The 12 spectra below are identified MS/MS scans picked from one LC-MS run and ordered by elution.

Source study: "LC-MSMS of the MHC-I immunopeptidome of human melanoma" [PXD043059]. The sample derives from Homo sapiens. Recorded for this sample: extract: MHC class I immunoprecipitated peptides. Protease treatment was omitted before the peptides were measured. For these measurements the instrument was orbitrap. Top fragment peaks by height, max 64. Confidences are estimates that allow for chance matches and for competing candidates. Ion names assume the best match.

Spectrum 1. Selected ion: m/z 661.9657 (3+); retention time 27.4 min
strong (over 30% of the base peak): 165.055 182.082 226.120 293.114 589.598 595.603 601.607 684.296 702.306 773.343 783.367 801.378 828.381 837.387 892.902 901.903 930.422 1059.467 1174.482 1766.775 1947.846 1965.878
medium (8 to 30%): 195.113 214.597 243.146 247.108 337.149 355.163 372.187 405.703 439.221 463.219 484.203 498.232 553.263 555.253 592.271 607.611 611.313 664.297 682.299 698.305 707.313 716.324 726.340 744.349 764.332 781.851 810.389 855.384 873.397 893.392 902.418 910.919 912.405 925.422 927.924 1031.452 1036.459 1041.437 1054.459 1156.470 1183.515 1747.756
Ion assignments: 182.082 is y1 +Y | 439.221 is y3 +KE | 553.263 is y4 +N | 682.299 is y5 +E | 810.389 is y6 +K | 405.703 is y6 2+ | 925.422 is y7 +D | 463.219 is y7 2+ | 1054.459 is y8 +E | 1183.515 is y9 +E | 927.924 is y15 2+ | 702.306 is b6 | 801.378 is b7 +V | 930.422 is b8 +E | 1059.467 is b9 +E | 1174.482 is b10 +D | 716.324 is b12 2+ +KE | 773.343 is b13 2+ +N | 837.387 is b14 2+ +K | 901.903 is b15 2+ +E | 293.114 is y2-H2O | 664.297 is y5-H2O | 1036.459 is y8-H2O | 498.232 is b4-H2O | 555.253 is b5-H2O | 684.296 is b6-H2O | 783.367 is b7-H2O | 912.405 is b8-H2O | 1041.437 is b9-H2O | 1156.470 is b10-H2O | 707.313 is b12-H2O 2+ | 764.332 is b13-H2O 2+ | 828.381 is b14-H2O 2+ | 892.902 is b15-H2O 2+ | 893.392 is b15-NH3 2+ | 902.418 is a8 | 243.146 is internal-NK | 372.187 is internal-KEN
Peptide: ETERGEVEEDKENKEY
Reliability: very strong, 99%
Other candidates: none found

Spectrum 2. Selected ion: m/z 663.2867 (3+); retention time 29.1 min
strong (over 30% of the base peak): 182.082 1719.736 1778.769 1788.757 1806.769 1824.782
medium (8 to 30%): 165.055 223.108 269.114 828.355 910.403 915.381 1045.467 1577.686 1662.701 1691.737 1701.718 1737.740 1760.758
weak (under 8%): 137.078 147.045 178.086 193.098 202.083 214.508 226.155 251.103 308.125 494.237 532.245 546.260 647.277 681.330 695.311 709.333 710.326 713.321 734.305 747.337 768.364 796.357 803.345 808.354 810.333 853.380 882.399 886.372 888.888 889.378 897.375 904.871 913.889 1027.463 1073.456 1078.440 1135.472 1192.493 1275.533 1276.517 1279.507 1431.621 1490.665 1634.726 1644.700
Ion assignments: 182.082 is y1 +Y | 269.114 is y2 +S | 713.321 is y7 | 828.355 is y8 +D | 915.381 is y9 +S | 1078.440 is y10 +Y | 1135.472 is y11 +G | 1192.493 is y12 +G | 1279.507 is y13 +S | 1737.740 is y17 | 1824.782 is y18 +S | 251.103 is b2 +YS | 494.237 is b4 +SR | 709.333 is b6 +SQ | 796.357 is b7 +S | 853.380 is b8 +G | 910.403 is b9 +G | 1073.456 is b10 +Y | 1275.533 is b12 +SD | 1431.621 is b13 +R | 803.345 is b15 2+ +SS | 1662.701 is b16 +G | 1719.736 is b17 +G | 1806.769 is b18 +S | 308.125 is y3-H2O | 695.311 is y7-H2O | 810.333 is y8-H2O | 897.375 is y9-H2O | 1644.700 is b16-H2O | 1701.718 is b17-H2O | 1788.757 is b18-H2O | 223.108 is a2 | 681.330 is a6 | 768.364 is a7 | 1045.467 is a10 | 1634.726 is a16 | 1691.737 is a17 | 1778.769 is a18 | 202.083 is internal-SGG
Peptide: YSSRSQSGGYSDRSSGGSY
Reliability: very strong, 99%
Other candidates: none found

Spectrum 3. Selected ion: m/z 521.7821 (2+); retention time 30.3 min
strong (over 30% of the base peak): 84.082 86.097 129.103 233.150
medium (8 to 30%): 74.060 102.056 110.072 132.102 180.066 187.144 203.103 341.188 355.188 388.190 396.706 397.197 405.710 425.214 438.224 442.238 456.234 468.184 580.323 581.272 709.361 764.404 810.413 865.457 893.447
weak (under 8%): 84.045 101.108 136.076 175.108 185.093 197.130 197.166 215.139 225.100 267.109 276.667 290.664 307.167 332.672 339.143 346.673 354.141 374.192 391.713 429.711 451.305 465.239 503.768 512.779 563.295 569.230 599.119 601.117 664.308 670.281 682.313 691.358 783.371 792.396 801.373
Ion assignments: 132.102 is y1 +I | 233.150 is y2 +T | 801.373 is y7 | 580.323 is b5 | 290.664 is b5 2+ | 709.361 is b6 +E | 355.188 is b6 2+ | 810.413 is b7 +T | 405.710 is b7 2+ | 456.234 is b8 2+ +T | 215.139 is y2-H2O | 783.371 is y7-H2O | 563.295 is b5-NH3 | 691.358 is b6-H2O | 346.673 is b6-NH3 2+ | 792.396 is b7-H2O | 396.706 is b7-H2O 2+ | 397.197 is b7-NH3 2+ | 893.447 is b8-H2O | 101.108 is a1 | 512.779 is parent-H2O 2+ | 339.143 is internal-NSH | 354.141 is internal-SHE | 468.184 is internal-NSHE | 74.060 is imm(T) | 84.045 is imm(E-H2O) | 84.082 is imm(K-NH3) | 86.097 is imm(L/I) | 102.056 is imm(E) | 110.072 is imm(H)
Peptide: KLNSHETTI
Reliability: very strong, 99%
Other candidates: none found

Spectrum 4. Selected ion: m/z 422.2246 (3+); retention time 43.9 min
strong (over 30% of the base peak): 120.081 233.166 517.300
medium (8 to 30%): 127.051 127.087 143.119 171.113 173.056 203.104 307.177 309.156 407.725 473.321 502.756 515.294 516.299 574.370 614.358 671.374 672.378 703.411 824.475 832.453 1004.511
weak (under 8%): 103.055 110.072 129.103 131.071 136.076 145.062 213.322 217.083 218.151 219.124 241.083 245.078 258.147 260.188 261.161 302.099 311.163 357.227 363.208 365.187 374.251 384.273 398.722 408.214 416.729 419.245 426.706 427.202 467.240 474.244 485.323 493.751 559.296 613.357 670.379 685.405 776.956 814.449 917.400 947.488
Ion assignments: 218.151 is y2 +KA | 374.251 is y3 +R | 473.321 is y4 +V | 574.370 is y5 +T | 703.411 is y6 +E | 832.453 is y7 +E | 416.729 is y7 2+ | 947.488 is y8 +D | 474.244 is y8 2+ | 1004.511 is y9 +G | 502.756 is y9 2+ | 559.296 is y10 2+ +L | 261.161 is b2 +FL | 357.227 is y3-NH3 | 685.405 is y6-H2O | 814.449 is y7-H2O | 407.725 is y7-H2O 2+ | 408.214 is y7-NH3 2+ | 493.751 is y9-H2O 2+ | 233.166 is a2 | 143.119 is internal-LG-CO | 145.062 is internal-GD-CO | 171.113 is internal-LG | 173.056 is internal-GD | 217.083 is internal-DE-CO | 245.078 is internal-DE | 302.099 is internal-GDE | 384.273 is internal-VRK | 485.323 is internal-TVRK | 120.081 is imm(F)
Peptide: FLGDEETVRKA
Reliability: very strong, 99%
Other candidates: none found

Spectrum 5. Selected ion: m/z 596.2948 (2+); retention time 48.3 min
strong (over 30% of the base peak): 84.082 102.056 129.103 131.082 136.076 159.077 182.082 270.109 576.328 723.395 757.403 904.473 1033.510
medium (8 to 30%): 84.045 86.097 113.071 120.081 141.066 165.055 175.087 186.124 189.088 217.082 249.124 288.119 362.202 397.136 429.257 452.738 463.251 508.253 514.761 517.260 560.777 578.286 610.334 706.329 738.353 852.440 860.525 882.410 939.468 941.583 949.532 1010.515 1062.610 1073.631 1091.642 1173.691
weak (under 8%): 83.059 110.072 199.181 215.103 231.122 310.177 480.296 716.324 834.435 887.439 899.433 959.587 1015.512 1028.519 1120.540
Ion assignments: 182.082 is y1 +Y | 310.177 is y2 +K | 610.334 is y5 +RSG | 757.403 is y6 +F | 904.473 is y7 +F | 452.738 is y7 2+ | 1033.510 is y8 +E | 517.260 is y8 2+ | 1120.540 is y9 +S | 560.777 is y9 2+ | 159.077 is b2 +AS | 288.119 is b3 +E | 738.353 is b6 +FFR | 882.410 is b8 +SG | 1010.515 is b9 +K | 887.439 is y7-NH3 | 1015.512 is y8-H2O | 508.253 is y8-H2O 2+ | 141.066 is b2-H2O | 270.109 is b3-H2O | 131.082 is a2 | 186.124 is internal-GK | 189.088 is internal-SE-CO | 217.082 is internal-SE | 429.257 is internal-RSGK | 84.045 is imm(E-H2O) | 84.082 is imm(K-NH3) | 102.056 is imm(E) | 120.081 is imm(F) | 136.076 is imm(Y)
Peptide: ASEFFRSGKY
Reliability: very strong, 99%
Other candidates: none found

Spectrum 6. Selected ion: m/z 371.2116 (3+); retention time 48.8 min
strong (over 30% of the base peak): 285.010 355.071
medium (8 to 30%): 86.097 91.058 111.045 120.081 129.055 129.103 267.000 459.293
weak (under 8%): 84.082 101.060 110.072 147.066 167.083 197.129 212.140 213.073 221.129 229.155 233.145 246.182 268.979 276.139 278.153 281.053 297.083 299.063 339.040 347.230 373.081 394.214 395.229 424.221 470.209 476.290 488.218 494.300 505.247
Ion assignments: 246.182 is y2 +KV | 347.230 is y3 +T | 494.300 is y4 +F | 276.139 is b2 +KM(+15.99) | 505.247 is b4 +TQ | 229.155 is y2-NH3 | 476.290 is y4-H2O | 212.140 is b2-CH4SO | 488.218 is b4-NH3 | 84.082 is imm(K-NH3) | 86.097 is imm(L/I) | 120.081 is imm(F)
Peptide: KM(+15.99)TQLFTKV
Reliability: strong, 90%
Other candidates: none found

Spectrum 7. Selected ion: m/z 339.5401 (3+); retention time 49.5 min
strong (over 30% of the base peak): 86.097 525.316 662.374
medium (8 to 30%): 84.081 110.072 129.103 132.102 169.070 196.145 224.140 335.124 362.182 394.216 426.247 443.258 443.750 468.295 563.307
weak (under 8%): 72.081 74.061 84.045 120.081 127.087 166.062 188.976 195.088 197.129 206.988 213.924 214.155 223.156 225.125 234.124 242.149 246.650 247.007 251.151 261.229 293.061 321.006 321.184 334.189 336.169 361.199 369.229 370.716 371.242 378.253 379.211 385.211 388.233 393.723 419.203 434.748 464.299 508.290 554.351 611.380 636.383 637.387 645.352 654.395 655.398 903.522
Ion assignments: 371.242 is y3 +PRV | 468.295 is y4 +P | 525.316 is y5 +G | 662.374 is y6 +H | 388.233 is y7 2+ +L | 903.522 is y8 +Q | 242.149 is b2 +IQ | 246.650 is b4 2+ +LH | 508.290 is y5-NH3 | 645.352 is y6-NH3 | 443.750 is y8-NH3 2+ | 224.140 is b2-H2O | 225.125 is b2-NH3 | 214.155 is a2 | 195.088 is internal-HG | 223.156 is internal-LH-CO | 251.151 is internal-LH | 379.211 is internal-QLH | 72.081 is imm(V) | 84.045 is imm(Q-NH3) | 86.097 is imm(L/I) | 110.072 is imm(H)
Peptide: IQLHGPPRV
Reliability: very strong, 99%
Other candidates: none found

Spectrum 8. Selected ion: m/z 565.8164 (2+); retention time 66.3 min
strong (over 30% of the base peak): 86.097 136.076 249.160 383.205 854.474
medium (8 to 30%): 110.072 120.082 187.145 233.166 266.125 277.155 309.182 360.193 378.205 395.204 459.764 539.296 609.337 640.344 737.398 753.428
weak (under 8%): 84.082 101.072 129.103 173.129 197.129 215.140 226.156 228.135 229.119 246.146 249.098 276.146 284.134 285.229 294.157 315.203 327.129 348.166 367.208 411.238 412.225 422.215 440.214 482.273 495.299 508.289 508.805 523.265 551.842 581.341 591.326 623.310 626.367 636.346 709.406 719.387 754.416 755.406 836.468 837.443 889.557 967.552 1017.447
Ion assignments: 246.146 is y2 +QV | 383.205 is y3 +H | 482.273 is y4 +V | 539.296 is y5 +G | 640.344 is y6 +T | 753.428 is y7 +L | 854.474 is y8 +T | 967.552 is y9 +I | 277.155 is b2 +YI | 378.205 is b3 +T | 228.135 is y2-H2O | 229.119 is y2-NH3 | 836.468 is y8-H2O | 837.443 is y8-NH3 | 360.193 is b3-H2O | 249.160 is a2 | 187.145 is internal-IT-CO | 197.129 is internal-IT-H2O | 215.140 is internal-IT | 266.125 is internal-HQ | 294.157 is internal-GVH | 395.204 is internal-TGVH | 422.215 is internal-GVHQ | 86.097 is imm(L/I) | 101.072 is imm(Q) | 110.072 is imm(H) | 136.076 is imm(Y)
Peptide: YITLTGVHQV
Reliability: very strong, 99%
Other candidates: none found

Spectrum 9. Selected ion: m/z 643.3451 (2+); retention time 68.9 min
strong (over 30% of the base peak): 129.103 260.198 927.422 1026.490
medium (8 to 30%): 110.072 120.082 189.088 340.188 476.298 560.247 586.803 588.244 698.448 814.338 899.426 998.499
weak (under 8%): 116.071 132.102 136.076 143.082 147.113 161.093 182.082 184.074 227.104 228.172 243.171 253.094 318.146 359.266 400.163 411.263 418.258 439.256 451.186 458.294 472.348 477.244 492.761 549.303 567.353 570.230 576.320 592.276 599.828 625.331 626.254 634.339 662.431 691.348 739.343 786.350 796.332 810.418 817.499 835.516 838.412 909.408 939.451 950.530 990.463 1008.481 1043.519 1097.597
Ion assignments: 132.102 is y1 +L | 260.198 is y2 +K | 359.266 is y3 +V | 472.348 is y4 +L | 698.448 is y6 +PE | 418.258 is y7 2+ +H | 950.530 is y8 +D | 1097.597 is y9 +F | 549.303 is y9 2+ | 599.828 is y10 2+ +T | 189.088 is b2 +ST | 451.186 is b4 +FD | 588.244 is b5 +H | 814.338 is b7 +PE | 927.422 is b8 +L | 1026.490 is b9 +V | 243.171 is y2-NH3 | 817.499 is y7-H2O | 318.146 is b3-H2O | 570.230 is b5-H2O | 796.332 is b7-H2O | 909.408 is b8-H2O | 1008.481 is b9-H2O | 161.093 is a2 | 560.247 is a5 | 899.426 is a8 | 998.499 is a9 | 634.339 is parent-H2O 2+ | 227.104 is internal-PE | 228.172 is internal-VK | 253.094 is internal-DH | 340.188 is internal-PEL | 400.163 is internal-FDH | 439.256 is internal-PELV | 477.244 is internal-HPEL | 567.353 is internal-PELVK | 110.072 is imm(H) | 120.082 is imm(F)
Peptide: STFDHPELVKL
Reliability: very strong, 99%
Other candidates: none found

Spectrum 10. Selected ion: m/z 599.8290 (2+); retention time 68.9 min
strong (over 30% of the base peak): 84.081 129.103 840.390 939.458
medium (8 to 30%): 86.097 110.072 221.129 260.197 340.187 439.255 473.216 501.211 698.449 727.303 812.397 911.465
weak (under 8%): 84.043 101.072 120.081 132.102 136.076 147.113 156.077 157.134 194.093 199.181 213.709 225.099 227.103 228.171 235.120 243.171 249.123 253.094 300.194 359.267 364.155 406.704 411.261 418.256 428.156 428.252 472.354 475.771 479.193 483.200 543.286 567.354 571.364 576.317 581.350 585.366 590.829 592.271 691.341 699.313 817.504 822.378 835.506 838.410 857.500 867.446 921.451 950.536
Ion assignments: 132.102 is y1 +L | 260.197 is y2 +K | 359.267 is y3 +V | 472.354 is y4 +L | 698.449 is y6 +PE | 835.506 is y7 +H | 418.256 is y7 2+ | 950.536 is y8 +D | 475.771 is y8 2+ | 249.123 is b2 +TF | 364.155 is b3 +D | 501.211 is b4 +H | 727.303 is b6 +PE | 840.390 is b7 +L | 939.458 is b8 +V | 243.171 is y2-NH3 | 817.504 is y7-H2O | 483.200 is b4-H2O | 822.378 is b7-H2O | 921.451 is b8-H2O | 221.129 is a2 | 473.216 is a4 | 699.313 is a6 | 812.397 is a7 | 911.465 is a8 | 590.829 is parent-H2O 2+ | 225.099 is internal-DH-CO | 227.103 is internal-PE | 228.171 is internal-VK | 235.120 is internal-HP | 253.094 is internal-DH | 340.187 is internal-PEL | 439.255 is internal-PELV | 479.193 is internal-DHPE | 567.354 is internal-PELVK | 84.043 is imm(E-H2O) | 84.081 is imm(K-NH3) | 86.097 is imm(L/I) | 110.072 is imm(H) | 120.081 is imm(F)
Peptide: TFDHPELVKL
Reliability: very strong, 99%
Other candidates: none found

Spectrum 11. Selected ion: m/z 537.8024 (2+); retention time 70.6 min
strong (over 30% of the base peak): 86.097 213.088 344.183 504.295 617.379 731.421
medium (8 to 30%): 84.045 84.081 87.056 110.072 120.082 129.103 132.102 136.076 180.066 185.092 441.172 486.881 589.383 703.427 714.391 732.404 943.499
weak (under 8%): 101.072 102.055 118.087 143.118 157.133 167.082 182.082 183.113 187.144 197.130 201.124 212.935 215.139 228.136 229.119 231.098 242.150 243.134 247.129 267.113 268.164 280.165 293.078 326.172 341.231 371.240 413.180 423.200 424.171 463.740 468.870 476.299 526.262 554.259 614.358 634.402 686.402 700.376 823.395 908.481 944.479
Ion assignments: 132.102 is y1 +L | 247.129 is y2 +D | 344.183 is y3 +P | 341.231 is b3 +RLA | 504.295 is b4 +Y | 617.379 is b5 +I | 731.421 is b6 +N | 943.499 is b8 +PD | 229.119 is y2-H2O | 326.172 is y3-H2O | 714.391 is b6-NH3 | 463.740 is b8-NH3 2+ | 476.299 is a4 | 589.383 is a5 | 703.427 is a6 | 185.092 is internal-PD-CO | 213.088 is internal-PD | 228.136 is internal-IN | 86.097 is imm(L/I) | 87.056 is imm(N) | 136.076 is imm(Y)
Peptide: RLAYINPDL
Reliability: very strong, 99%
Other candidates: none found

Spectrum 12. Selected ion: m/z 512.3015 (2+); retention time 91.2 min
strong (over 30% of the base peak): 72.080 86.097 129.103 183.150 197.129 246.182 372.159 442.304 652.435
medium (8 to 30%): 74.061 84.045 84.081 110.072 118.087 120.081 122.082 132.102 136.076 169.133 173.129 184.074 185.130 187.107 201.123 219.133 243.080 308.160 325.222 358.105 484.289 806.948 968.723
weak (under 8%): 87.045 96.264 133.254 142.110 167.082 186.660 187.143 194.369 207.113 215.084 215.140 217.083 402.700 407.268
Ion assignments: 118.087 is y1 +V | 246.182 is y2 +K | 442.304 is y4 +PV | 652.435 is y6 +PL | 372.159 is b3 +(-17.03)-QLM(+15.99) | 207.113 is b2-H2O | 308.160 is b3-CH4SO | 84.045 is a1 | 197.129 is a2 | 325.222 is internal-PVK | 407.268 is internal-PLPV | 72.080 is imm(V) | 84.081 is imm(K-NH3) | 86.097 is imm(L/I)
Peptide: (-17.03)-QLM(+15.99)PLPVKV
Reliability: strong, 95%
Other candidates: none found